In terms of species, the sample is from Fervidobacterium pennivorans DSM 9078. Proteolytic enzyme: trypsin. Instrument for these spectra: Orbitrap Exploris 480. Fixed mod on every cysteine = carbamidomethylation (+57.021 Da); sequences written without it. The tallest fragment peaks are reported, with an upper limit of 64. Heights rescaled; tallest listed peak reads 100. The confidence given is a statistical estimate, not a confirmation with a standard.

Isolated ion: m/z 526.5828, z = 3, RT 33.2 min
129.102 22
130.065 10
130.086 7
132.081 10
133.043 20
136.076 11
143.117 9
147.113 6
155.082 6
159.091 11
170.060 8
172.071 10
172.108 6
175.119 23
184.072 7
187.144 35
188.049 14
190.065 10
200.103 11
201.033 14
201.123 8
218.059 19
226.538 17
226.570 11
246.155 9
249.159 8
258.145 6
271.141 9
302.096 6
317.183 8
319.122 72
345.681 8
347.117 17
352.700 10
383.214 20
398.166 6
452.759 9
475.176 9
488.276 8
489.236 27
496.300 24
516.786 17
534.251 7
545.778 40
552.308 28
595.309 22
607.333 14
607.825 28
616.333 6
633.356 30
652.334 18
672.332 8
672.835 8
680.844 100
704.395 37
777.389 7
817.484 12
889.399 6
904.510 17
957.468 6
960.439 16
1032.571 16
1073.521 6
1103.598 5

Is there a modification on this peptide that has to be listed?
None to report.

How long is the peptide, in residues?
The peptide has 14 residues.

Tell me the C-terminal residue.
R, arginine.

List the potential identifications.
GCGNVIASERPMMR
Estimated probability: 0.99

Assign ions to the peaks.
immonium C(cam) (133.043) | y1 (175.119) | a2 (190.065) | b2 (218.059) | int(GNV) (271.141) | y5++ (345.681) | y8++ (489.236) | y4 (534.251) | y9++ (545.778) | y10++ (595.309) | y11++ (652.334) | y12-NH3++ (672.332) | y12-NH3++ isotope (672.835) | y12++ (680.844) | y7-NH3 (889.399) | y8-NH3 (960.439) | y9-NH3 (1073.521)

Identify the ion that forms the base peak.
The ion y12++ accounts for m/z 680.844: the last 12 residues (GNVIASERPMMR), charge 2+.

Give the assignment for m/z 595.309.
Ion y10++ is the peak at m/z 595.309: the last 10 residues (VIASERPMMR), charge 2+.

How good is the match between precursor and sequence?
The deviation from the calculated m/z of 526.5830 is -0.4 ppm.